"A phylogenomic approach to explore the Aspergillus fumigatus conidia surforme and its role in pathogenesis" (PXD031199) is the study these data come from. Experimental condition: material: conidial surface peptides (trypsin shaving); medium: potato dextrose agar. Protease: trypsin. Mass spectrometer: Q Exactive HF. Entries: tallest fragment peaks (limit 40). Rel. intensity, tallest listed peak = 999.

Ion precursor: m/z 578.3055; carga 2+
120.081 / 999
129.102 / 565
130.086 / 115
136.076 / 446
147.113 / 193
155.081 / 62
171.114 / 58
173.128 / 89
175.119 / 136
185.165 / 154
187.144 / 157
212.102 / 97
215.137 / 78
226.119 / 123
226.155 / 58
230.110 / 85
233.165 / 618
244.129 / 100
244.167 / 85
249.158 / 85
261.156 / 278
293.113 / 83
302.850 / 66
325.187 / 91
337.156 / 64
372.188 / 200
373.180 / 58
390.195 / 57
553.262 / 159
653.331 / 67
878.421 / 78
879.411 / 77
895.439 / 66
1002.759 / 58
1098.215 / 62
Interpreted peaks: immonium F = 120.081, y1-H2O = 129.102, y1-NH3 = 130.086, immonium Y = 136.076, y1 = 147.113, TL-CO internal = 187.144, QT-H2O internal = 212.102, TL internal = 215.137, QT internal = 230.110, a2 = 233.165, y2-NH3 = 244.129, b2 = 261.156, YE internal = 293.113, b3-NH3 = 372.188, y3 = 390.195, y4 = 553.262, b7-NH3 = 878.421, b7 = 895.439
Rank 1: FIQTLYENK (very strong)
Modifications: none | Formula: C54H82N12O16 | Mass error: -0.6 ppm | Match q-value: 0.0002 | From protein: SnoaL-like domain-containing protein (AFUA_4G09280, Q4WPH5) | Residues: 58-66 | Precursor neutral mass: 1154.596 Da | Peptide ends: one end was not made by the enzyme | Residues whose order the peaks leave open: F1-I2, Q3-L5